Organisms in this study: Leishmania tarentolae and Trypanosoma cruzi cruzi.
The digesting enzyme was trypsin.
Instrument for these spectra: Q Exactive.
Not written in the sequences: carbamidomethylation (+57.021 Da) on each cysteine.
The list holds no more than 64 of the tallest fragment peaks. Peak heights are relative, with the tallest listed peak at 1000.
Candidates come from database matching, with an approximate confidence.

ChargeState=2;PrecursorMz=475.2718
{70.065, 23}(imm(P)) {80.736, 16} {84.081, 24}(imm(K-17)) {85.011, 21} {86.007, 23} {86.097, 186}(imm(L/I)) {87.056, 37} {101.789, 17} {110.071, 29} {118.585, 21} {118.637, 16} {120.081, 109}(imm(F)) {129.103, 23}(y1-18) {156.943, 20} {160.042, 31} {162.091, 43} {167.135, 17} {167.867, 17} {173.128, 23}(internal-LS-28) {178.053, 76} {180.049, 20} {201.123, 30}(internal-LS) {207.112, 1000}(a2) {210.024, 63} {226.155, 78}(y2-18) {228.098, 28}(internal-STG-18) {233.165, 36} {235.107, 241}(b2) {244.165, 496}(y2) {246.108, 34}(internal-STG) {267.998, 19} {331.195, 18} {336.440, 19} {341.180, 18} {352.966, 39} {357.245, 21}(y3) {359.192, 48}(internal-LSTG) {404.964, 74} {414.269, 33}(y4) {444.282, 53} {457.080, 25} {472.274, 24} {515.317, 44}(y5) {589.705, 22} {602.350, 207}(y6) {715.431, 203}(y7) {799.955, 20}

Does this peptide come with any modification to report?
None.

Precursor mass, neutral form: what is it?
Neutral mass = 2 × (m/z − 1.00728) = 948.529 Da.

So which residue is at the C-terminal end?
Lysine, symbol K.

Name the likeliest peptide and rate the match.
SFLSTGLPK
Conf.: 99%
Next best: none

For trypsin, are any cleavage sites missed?
The peptide contains none.

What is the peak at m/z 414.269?
At m/z 414.269: y4, corresponding to the last 4 residues (GLPK), charge 1+.

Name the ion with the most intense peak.
The ion a2 accounts for m/z 207.112: the first 2 residues (SF), charge 1+, minus CO.

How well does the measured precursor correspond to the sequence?
theoretical_mz=475.2713; error=+1.1 ppm.